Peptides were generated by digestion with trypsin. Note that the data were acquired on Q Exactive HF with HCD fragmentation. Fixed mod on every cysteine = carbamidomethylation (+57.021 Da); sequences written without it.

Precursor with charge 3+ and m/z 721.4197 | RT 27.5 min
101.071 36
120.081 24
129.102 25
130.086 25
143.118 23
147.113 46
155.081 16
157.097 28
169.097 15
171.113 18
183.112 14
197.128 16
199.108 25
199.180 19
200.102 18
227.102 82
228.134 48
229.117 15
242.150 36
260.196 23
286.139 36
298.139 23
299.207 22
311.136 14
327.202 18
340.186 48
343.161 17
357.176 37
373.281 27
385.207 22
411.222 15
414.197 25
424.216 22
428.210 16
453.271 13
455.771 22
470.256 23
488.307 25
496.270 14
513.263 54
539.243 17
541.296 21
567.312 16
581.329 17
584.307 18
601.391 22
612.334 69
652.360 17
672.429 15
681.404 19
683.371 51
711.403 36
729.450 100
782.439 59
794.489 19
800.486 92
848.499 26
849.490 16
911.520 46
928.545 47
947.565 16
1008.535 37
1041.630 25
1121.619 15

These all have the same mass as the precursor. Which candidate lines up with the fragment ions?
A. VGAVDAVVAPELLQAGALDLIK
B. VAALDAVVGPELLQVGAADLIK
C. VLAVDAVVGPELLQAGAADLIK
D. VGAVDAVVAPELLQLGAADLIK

Option A: VGAVDAVVAPELLQAGALDLIK.

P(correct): 99%
Assigned peaks: {"147.113": "y1+", "260.196": "y2+", "373.281": "y3+", "488.307": "y4+", "601.391": "y5+", "672.429": "y6+", "729.450": "y7+", "800.486": "y8+", "928.545": "y9+", "1041.630": "y10+", "157.097": "b2+", "228.134": "b3+", "327.202": "b4+", "513.263": "b6+", "612.334": "b7+", "711.403": "b8+", "782.439": "b9+", "1008.535": "b11+", "1121.619": "b12+", "130.086": "y1-NH3+", "911.520": "y9-NH3+", "455.771": "y9-H2O++", "424.216": "b5-H2O+", "129.102": "a2+", "299.207": "a4+", "143.118": "int(AV-CO)", "169.097": "int(AP)", "171.113": "int(AV)", "199.108": "int(PE-CO)", "200.102": "int(QA)", "227.102": "int(PE)", "229.117": "int(LD)", "242.150": "int(LQ)", "286.139": "int(AVD)", "298.139": "int(APE)", "340.186": "int(PEL)", "343.161": "int(GAVD)", "357.176": "int(AVDA)", "385.207": "int(VDAV)", "411.222": "int(APEL)", "453.271": "int(PELL)", "581.329": "int(PELLQ)", "101.071": "Imm-Q"}